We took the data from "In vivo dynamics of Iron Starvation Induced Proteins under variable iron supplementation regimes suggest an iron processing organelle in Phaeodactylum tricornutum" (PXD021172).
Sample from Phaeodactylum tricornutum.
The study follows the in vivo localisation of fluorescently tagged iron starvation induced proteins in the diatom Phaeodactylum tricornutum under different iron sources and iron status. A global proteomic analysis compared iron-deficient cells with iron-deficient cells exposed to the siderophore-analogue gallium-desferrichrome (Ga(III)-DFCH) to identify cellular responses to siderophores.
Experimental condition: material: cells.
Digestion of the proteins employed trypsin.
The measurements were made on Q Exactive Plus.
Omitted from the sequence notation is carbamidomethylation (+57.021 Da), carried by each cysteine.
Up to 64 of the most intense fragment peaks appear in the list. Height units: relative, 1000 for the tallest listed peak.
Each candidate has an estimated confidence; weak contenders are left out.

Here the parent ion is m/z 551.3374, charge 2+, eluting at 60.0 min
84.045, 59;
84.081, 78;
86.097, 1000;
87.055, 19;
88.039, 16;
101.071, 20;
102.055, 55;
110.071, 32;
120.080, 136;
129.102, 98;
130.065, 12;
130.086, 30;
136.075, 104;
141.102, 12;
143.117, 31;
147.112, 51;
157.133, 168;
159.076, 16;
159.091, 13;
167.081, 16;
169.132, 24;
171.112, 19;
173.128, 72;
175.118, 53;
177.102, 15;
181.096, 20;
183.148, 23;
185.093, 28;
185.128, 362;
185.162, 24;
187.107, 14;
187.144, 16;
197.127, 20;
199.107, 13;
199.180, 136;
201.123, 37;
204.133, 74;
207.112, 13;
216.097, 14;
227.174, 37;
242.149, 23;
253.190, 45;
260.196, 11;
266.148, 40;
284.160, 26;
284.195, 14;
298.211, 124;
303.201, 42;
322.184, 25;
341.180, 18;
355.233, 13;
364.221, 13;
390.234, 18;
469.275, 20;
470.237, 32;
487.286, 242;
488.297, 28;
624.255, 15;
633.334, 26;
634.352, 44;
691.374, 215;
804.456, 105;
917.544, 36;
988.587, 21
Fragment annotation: y1 at 147.112, y2 at 204.133, y3 at 303.201, y4 at 390.234, y5 at 487.286, y6 at 634.352, y7 at 691.374, y8 at 804.456, y9 at 917.544, y10 at 988.587, b2 at 185.128, b3 at 298.211, y1-H2O at 129.102, y1-NH3 at 130.086, y2-NH3 at 187.107, y5-H2O at 469.275, a2 at 157.133, IG-CO internal at 143.117, PS-H2O internal at 167.081, IG internal at 171.112, PS internal at 185.093, LI-CO internal at 199.180, LI internal at 227.174, PSV-H2O internal at 266.148, PSV internal at 284.160, LIG internal at 284.195, PSVG internal at 341.180, ALIG internal at 355.233, K-NH3 immonium at 84.081, L/I immonium at 86.097, F immonium at 120.080
Candidates: {"IALIGFPSVGK": 0.99}
Precursor error: +0.8 ppm | Matched intensity: 78% | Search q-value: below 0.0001 | Order not fixed by the main ion series: none